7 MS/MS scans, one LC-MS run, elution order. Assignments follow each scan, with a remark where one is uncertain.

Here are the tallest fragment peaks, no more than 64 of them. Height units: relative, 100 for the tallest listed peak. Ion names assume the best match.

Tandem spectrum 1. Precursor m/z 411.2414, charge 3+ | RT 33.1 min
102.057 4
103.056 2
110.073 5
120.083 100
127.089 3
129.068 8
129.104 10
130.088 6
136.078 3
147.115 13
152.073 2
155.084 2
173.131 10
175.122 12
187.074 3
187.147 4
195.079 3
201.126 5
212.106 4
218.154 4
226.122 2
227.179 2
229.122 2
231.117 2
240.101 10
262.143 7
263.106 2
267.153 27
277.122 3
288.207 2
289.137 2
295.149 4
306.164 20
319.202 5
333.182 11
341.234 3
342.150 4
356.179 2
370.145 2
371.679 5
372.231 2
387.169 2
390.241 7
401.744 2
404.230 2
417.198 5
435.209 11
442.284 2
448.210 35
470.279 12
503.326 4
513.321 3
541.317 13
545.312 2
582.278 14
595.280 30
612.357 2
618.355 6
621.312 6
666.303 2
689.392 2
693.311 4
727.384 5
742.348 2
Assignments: 147.115 (y1+), 218.154 (y2+), 319.202 (y3+), 390.241 (y4+), 503.326 (y5+), 618.355 (y6+), 689.392 (y7+), 341.234 (b3+), 470.279 (b4+), 541.317 (b5+), 612.357 (b6+), 727.384 (b7+), 129.104 (y1-H2O+), 130.088 (y1-NH3+), 201.126 (y2-NH3+), 372.231 (y4-H2O+), 127.089 (b2-NH3++), 442.284 (a4+), 513.321 (a5+), 102.057 (E immonium)
Top candidate: RLAEAADLATAK picked at isotope +2
Conf.: 99%
Cleavages seen: 9 of 11; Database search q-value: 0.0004

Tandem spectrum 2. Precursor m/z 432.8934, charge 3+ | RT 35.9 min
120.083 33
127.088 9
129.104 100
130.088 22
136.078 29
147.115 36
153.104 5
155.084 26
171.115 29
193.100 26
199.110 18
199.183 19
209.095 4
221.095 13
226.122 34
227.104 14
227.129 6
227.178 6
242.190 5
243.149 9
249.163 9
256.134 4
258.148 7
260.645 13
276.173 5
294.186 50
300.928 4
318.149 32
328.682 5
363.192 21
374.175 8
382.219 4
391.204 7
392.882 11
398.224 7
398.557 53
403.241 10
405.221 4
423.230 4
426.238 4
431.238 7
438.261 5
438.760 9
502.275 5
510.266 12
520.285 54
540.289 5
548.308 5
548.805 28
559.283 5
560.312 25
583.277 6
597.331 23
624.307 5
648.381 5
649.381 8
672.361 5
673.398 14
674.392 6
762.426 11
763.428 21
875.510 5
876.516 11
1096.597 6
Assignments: 147.115 (y1+), 363.192 (y3+), 510.266 (y4+), 624.307 (y5+), 242.190 (b2+), 672.361 (b6+), 129.104 (y1-H2O+), 130.088 (y1-NH3+), 258.148 (y2-H2O+), 583.277 (y10-NH3++), 120.083 (F immonium)
Top candidate: IKIDSDNFSEK picked at isotope +1
Conf.: 70%
Alternative assignments: other - 30%

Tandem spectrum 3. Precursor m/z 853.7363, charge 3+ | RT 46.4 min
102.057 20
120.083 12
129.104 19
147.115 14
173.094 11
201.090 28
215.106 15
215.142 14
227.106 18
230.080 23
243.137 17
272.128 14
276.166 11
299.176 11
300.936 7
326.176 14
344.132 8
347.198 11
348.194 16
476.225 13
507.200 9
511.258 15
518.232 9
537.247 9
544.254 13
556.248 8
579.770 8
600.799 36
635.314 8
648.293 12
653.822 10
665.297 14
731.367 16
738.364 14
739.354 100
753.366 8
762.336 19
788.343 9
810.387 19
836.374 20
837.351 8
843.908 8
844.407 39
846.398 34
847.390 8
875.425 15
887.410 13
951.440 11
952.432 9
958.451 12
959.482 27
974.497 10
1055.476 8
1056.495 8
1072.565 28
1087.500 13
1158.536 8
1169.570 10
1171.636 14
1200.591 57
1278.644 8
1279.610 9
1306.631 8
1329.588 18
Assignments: 648.293 (y6+), 762.336 (y7+), 875.425 (y8+), 974.497 (y9+), 1200.591 (y11+), 600.799 (y11++), 243.137 (b2+), 788.343 (b7+), 887.410 (b8+), 958.451 (b9+), 1087.500 (b10+), 1158.536 (b11+), 215.142 (a2+), 1279.610 (parent++), 272.128 (int AEA), 326.176 (int PEV), 102.057 (E immonium)
Top candidate: LEEATDEVAEAAEPEVINGGEEKE picked at isotope +1
Conf.: 99%
Cleavages seen: 11 of 23; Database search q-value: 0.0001

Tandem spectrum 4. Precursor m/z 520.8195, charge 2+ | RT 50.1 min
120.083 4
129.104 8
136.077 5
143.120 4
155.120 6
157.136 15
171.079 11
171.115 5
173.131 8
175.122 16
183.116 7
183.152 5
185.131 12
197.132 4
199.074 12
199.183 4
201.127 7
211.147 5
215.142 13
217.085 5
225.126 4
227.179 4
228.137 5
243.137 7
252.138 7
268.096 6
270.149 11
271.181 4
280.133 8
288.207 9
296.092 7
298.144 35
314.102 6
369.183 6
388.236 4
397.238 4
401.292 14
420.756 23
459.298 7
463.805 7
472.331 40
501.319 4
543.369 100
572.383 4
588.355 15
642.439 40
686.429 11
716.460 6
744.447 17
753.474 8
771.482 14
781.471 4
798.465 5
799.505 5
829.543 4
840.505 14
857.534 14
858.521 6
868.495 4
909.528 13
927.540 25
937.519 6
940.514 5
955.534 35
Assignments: 175.122 (y1+), 288.207 (y2+), 401.292 (y3+), 472.331 (y4+), 543.369 (y5+), 642.439 (y6+), 771.482 (y7+), 840.505 (y8+), 420.756 (y8++), 927.540 (y9+), 201.127 (b2+), 270.149 (b3+), 271.181 (y2-NH3+), 753.474 (y7-H2O+), 909.528 (y9-H2O+), 183.116 (b2-H2O+), 252.138 (b3-H2O+), 173.131 (a2+), 143.120 (int VA-CO), 157.136 (int AI-CO), 171.079 (int S[Dehydrated]E-CO), 171.115 (int VA), 185.131 (int AI), 199.074 (int S[Dehydrated]E), 199.183 (int IL-CO), 227.179 (int IL), 280.133 (int S[Dehydrated]EV-H2O), 298.144 (int S[Dehydrated]EV), 369.183 (int S[Dehydrated]EVA)
Top candidate: LSS[Dehydrated]EVAAILR
Conf.: 85%
Alternative assignments: other - 15%
Mass error: +21.0 ppm; Cleavages seen: 9 of 9; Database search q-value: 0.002

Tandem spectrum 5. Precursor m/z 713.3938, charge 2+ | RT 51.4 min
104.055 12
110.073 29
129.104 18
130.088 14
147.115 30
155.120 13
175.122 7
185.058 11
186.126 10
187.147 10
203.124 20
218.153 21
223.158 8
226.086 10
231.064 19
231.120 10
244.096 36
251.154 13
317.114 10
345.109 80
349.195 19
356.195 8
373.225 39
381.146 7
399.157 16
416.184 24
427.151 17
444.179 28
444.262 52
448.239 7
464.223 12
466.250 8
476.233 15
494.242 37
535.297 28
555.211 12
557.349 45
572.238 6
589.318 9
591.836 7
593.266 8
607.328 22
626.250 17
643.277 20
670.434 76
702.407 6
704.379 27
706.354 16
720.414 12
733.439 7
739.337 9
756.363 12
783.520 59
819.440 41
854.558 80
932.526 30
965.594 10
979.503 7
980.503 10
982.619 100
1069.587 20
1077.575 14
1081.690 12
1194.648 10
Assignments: 175.122 (y1+), 373.225 (y3+), 444.262 (y4+), 557.349 (y5+), 670.434 (y6+), 783.520 (y7+), 854.558 (y8+), 982.619 (y9+), 1081.690 (y10+), 231.064 (b2+), 345.109 (b3+), 444.179 (b4+), 572.238 (b5+), 643.277 (b6+), 756.363 (b7+), 356.195 (y3-NH3+), 965.594 (y9-NH3+), 427.151 (b4-NH3+), 555.211 (b5-NH3+), 626.250 (b6-NH3+), 739.337 (b7-NH3+), 317.114 (a3+), 416.184 (a4+)
Top candidate: N[Deamidated]DNVQAIIIAPTR
Conf.: 85%
Alternative assignments: other - 15%
Mass error: +7.5 ppm; Cleavages seen: 10 of 12; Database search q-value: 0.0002

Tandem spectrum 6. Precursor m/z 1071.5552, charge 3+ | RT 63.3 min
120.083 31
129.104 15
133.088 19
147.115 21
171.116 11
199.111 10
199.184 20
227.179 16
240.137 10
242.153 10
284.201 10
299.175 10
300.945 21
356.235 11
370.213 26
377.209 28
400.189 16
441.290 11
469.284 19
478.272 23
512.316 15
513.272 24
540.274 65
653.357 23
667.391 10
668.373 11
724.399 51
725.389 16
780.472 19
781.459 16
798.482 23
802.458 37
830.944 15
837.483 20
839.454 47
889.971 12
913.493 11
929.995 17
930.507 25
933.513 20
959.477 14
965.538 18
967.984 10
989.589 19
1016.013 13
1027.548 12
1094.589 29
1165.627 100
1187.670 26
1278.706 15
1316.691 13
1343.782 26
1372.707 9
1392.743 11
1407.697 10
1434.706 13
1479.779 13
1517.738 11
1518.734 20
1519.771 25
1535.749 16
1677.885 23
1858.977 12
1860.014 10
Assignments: 147.115 (y1+), 377.209 (y3+), 540.274 (y4+), 653.357 (y5+), 724.399 (y6+), 837.483 (y7+), 965.538 (y8+), 1094.589 (y9+), 1165.627 (y10+), 1278.706 (y11+), 1392.743 (y12+), 1479.779 (y13+), 1677.885 (y15+), 839.454 (y15++), 889.971 (y16++), 356.235 (b3+), 798.482 (b7+), 913.493 (b8+), 1027.548 (b9+), 1434.706 (b12+), 1535.749 (b13+), 967.984 (b17++), 129.104 (y1-H2O+), 830.944 (y15-NH3++), 240.137 (b2-NH3+), 667.391 (b6-H2O+), 668.373 (b6-NH3+), 780.472 (b7-H2O+), 781.459 (b7-NH3+), 1517.738 (b13-H2O+), 1518.734 (b13-NH3+), 959.477 (b17-NH3++), 1016.013 (b18-NH3++), 171.116 (int TP-CO), 199.111 (int TP), 199.184 (int LL-CO), 227.179 (int LL), 242.153 (int QI), 299.175 (int NIA), 400.189 (int PTSN), 513.272 (int PTSNI), 120.083 (F immonium)
Top candidate: QKVTDLLN[Deamidated]NMFETPTSNIAEQIAIYTEK
Conf.: 65%
Alternative assignments: QKVTDLLNN[Deamidated]MFETPTSNIAEQIAIYTEK - 35%
Localization is not certain.

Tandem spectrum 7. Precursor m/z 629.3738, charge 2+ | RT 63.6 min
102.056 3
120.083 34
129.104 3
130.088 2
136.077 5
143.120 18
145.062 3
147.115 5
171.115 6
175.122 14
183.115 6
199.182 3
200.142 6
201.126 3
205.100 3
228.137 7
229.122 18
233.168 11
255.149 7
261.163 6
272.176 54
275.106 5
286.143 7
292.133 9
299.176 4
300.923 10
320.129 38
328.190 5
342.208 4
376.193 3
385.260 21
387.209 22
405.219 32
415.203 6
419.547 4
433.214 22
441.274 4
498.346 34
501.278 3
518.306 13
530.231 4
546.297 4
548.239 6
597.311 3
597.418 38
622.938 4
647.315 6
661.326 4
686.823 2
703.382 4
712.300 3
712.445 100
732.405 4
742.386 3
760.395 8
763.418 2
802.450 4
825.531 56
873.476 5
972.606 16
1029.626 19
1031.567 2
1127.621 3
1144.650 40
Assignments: 175.122 (y1+), 272.176 (y2+), 385.260 (y3+), 498.346 (y4+), 597.418 (y5+), 712.445 (y6+), 825.531 (y7+), 972.606 (y8+), 1029.626 (y9+), 1144.650 (y10+), 229.122 (b2+), 286.143 (b3+), 433.214 (b4+), 546.297 (b5+), 661.326 (b6+), 760.395 (b7+), 873.476 (b8+), 255.149 (y2-NH3+), 1127.621 (y10-NH3+), 415.203 (b4-H2O+), 742.386 (b7-H2O+), 201.126 (a2+), 405.219 (a4+), 518.306 (a5+), 732.405 (a7+), 205.100 (int GF), 233.168 (int FI-CO), 261.163 (int FI), 320.129 (int N[Deamidated]GF), 328.190 (int IDV), 376.193 (int FID), 441.274 (int IDVL), 120.083 (F immonium)
Top candidate: LN[Deamidated]GFIDVLIPR
Conf.: 99%
Mass error: +16.0 ppm; Cleavages seen: 10 of 10; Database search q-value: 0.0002

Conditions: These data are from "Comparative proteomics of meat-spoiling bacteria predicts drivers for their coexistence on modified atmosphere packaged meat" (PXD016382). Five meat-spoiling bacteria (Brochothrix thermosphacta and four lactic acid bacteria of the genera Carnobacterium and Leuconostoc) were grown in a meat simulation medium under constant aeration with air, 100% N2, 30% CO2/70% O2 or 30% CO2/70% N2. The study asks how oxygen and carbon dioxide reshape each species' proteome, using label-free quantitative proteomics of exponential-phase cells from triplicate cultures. Enzymatic digestion was performed using trypsin. Instrument = Q Exactive HF-X; fragmentation = HCD.